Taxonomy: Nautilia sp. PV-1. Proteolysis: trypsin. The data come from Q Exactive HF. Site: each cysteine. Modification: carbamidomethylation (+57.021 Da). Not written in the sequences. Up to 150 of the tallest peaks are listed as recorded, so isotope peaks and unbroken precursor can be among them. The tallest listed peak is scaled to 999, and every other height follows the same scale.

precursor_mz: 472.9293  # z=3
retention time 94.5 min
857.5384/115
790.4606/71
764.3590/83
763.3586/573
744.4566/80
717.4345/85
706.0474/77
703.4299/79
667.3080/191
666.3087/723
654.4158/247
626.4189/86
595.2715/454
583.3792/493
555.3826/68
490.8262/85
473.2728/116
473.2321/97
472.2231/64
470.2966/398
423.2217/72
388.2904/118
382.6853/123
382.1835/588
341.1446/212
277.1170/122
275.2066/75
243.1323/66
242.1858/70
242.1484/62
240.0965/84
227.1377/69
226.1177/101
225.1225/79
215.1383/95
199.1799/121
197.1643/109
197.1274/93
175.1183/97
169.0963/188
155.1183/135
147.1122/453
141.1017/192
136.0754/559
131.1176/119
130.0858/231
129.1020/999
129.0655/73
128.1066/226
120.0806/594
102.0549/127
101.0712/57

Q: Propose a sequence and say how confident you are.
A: KVELLAPAGDFEK [high, 99%]

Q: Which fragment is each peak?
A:
internal AG-CO	101.07
E immonium	102.05
F immonium	120.08
internal AG	129.07
y1-H2O	129.10
y1-NH3	130.09
internal AP-CO	141.10
y1	147.11
internal AP	169.10
internal EL-CO	215.14
internal EL-H2O	225.12
internal PAG	226.12
b4-NH3 2+	227.14
internal EL	243.13
internal FE	277.12
internal PAGD	341.14
y7 2+	382.18
y7 2+ 13C	382.69
y3	423.22
b4	470.30
a5	555.38
b5	583.38
y5	595.27
a6	626.42
b6	654.42
y6	666.31
y6 13C	667.31
y7	763.36
y7 13C	764.36